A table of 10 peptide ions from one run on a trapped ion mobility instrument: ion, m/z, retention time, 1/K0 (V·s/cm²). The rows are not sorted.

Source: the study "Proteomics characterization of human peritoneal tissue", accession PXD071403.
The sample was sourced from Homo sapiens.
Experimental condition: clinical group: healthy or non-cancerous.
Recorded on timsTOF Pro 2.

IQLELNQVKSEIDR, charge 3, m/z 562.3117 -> 1/K0 0.806, RT 43.8 min
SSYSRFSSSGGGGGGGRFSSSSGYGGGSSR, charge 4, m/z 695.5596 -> 1/K0 0.980, RT 17.7 min
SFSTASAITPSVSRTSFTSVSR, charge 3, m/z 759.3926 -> 1/K0 0.925, RT 43.5 min
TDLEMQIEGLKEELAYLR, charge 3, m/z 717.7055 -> 1/K0 0.924, RT 80.7 min
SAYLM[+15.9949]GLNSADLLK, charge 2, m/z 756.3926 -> 1/K0 1.012, RT 59.5 min
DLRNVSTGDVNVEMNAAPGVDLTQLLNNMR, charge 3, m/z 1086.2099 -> 1/K0 1.063, RT 81.5 min
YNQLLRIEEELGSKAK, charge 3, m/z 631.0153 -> 1/K0 0.874, RT 53.3 min
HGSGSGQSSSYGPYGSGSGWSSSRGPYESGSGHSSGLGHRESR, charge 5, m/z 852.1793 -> 1/K0 1.063, RT 18.7 min
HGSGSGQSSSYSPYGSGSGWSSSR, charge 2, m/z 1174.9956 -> 1/K0 1.207, RT 21.7 min
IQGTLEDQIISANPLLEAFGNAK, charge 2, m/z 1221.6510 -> 1/K0 1.298, RT 85.7 min